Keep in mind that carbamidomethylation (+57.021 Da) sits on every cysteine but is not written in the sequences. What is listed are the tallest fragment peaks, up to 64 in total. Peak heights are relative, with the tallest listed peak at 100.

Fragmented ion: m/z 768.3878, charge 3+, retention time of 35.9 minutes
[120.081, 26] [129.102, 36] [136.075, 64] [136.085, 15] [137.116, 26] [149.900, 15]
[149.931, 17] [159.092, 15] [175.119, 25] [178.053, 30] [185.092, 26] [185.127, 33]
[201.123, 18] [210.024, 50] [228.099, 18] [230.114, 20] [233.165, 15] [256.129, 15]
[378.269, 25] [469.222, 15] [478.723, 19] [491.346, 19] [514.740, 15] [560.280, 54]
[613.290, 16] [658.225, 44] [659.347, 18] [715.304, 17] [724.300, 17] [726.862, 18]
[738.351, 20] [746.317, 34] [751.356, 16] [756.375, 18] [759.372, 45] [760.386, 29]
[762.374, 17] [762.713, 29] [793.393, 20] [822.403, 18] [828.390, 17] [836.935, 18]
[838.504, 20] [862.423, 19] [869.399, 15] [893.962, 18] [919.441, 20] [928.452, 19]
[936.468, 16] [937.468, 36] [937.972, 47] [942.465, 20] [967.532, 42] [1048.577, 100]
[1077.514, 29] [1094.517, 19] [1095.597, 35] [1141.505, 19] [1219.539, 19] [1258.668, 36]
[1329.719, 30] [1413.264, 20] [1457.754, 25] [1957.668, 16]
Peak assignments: 378.269 y3 | 491.346 y4 | 838.504 y7 | 967.532 y8 | 1095.597 y9 | 1258.668 y10 | 1329.719 y11 | 1457.754 y12 | 836.935 y14++ | 893.962 y15++ | 937.468 y16++ | 230.114 b2 | 137.116 y1-H2O | 928.452 y16-H2O++ | 613.290 b6-H2O | 828.390 b8-H2O | 762.374 prec-H2O+++ | 762.713 prec-NH3+++ | 120.081 imm F | 136.075 imm Y | 937.972 y16++ M+1
Suggested sequence: QTTVSNSQQAYQEAFEISK[Label:13C(6)15N(2)]K[Label:13C(6)15N(2)] - 0.99
Modified residues: a heavy SILAC label on K19 and a heavy SILAC label on K20; Theoretical neutral mass: 2302.1412 Da; Error: +0.2 ppm; Intensity explained: 36%; Source protein: 14-3-3 protein beta/alpha (YWHAB, P31946); Organism: Homo sapiens; Precursor neutral mass: 2302.142 Da; Order taken from the database: Q1-T2, T3-V4, S7-Q8, A14-E16, S18-K20

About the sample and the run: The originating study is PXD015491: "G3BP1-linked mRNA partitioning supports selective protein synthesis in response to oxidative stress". Organism: Homo sapiens. Experimental condition: strain: PC-3; material: cells; extract: streptavidin pull-down of APEX-biotinylated proteins; silac mix: light empty-vector APEX control and heavy APEX-G3BP1. The protein sample was treated with trypsin for digestion. Mass spectrometer Orbitrap Fusion Lumos, fragmentation HCD.